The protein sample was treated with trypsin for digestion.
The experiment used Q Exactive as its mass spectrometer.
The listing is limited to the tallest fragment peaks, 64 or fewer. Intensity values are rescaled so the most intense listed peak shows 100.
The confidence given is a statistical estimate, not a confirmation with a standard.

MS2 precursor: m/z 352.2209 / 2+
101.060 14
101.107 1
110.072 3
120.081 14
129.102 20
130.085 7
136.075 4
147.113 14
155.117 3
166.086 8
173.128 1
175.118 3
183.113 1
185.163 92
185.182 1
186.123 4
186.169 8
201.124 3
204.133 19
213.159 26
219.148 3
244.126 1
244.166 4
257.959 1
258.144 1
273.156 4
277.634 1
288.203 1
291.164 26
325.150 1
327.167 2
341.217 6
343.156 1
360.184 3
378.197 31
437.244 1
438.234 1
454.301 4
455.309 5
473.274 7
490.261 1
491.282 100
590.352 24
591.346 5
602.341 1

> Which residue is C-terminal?
It is lysine (K).

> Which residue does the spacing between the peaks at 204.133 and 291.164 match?
The gap equals 87.031 and corresponds to serine (S), which has a residue mass of 87.032.

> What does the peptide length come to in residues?
Residue count: 7.

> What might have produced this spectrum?
LVLSSGK, 98%

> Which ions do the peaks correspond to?
147.113  y1
204.133  y2
291.164  y3
378.197  y4
491.282  y5
590.352  y6
213.159  b2
129.102  y1-18
130.085  y1-17
186.123  y2-18
273.156  y3-18
360.184  y4-18
473.274  y5-18
185.163  a2
173.128  int(LS-28)
183.113  int(LS-18)
201.124  int(LS)
101.107  imm. K
186.169  a2 iso1

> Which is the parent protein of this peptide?
2-oxoglutarate dehydrogenase E1 component (odhA, P23129), residues 825 to 831 (not unique: other genes encoding it, 1).

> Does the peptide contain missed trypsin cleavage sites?
None.

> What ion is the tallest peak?
Identity of m/z 491.282: y5 - the last 5 residues (LSSGK), charge 1+.